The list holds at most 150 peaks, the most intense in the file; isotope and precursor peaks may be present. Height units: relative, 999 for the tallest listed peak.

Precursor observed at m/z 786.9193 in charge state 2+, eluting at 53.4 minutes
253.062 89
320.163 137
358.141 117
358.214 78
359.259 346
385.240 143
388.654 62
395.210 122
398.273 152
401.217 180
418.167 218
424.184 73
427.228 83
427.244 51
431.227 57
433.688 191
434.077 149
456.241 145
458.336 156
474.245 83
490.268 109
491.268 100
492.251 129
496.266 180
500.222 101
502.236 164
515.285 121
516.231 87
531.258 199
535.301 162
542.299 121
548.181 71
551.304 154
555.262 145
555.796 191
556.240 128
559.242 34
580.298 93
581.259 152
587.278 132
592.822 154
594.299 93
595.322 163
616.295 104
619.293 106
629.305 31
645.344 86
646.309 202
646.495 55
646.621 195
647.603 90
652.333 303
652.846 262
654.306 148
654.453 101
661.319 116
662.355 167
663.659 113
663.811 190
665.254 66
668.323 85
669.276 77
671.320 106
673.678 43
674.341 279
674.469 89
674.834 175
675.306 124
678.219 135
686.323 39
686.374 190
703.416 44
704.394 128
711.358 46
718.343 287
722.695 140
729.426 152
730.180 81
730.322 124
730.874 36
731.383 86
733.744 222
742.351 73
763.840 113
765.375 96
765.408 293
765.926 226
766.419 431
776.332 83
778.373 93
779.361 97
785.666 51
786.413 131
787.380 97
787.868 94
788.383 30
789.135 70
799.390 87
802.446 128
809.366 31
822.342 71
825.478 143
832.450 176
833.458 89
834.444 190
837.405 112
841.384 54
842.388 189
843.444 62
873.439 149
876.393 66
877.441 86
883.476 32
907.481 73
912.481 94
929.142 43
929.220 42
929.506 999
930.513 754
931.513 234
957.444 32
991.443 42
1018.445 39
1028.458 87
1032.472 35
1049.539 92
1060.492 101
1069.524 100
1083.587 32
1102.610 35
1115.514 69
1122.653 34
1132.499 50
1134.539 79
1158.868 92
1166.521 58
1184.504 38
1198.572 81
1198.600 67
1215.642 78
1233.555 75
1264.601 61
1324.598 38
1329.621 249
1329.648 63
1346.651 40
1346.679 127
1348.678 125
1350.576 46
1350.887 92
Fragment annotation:
- 359.26: y3
- 458.34: y4
- 703.42: y6
- 832.45: y7
- 929.51: y8
- 1215.64: y10
- 1346.68: y11
- 358.21: b3
- 1115.51: b9
- 686.37: y6-NH3
- 912.48: y8-NH3
- 1083.59: y9-NH3
- 542.30: y9-NH3 2+
- 1198.60: y10-NH3
- 1329.65: y11-NH3
- 833.46: y7 iso1
- 930.51: y8 iso1
- 931.51: y8 iso2
Suggested sequence: ILMDK[Carbamyl]PEMNVVLK
Confidence: uncertain
Neutral mass: 1571.824 Da

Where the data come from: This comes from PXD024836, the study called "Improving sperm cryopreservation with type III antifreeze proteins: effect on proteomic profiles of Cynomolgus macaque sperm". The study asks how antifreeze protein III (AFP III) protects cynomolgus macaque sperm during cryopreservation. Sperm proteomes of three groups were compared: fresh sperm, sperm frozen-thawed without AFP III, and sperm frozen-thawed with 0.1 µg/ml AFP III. The sample: organism: Macaca fascicularis; material: sperm. enzyme=trypsin. Measurements were performed with timsTOF Pro as the instrument.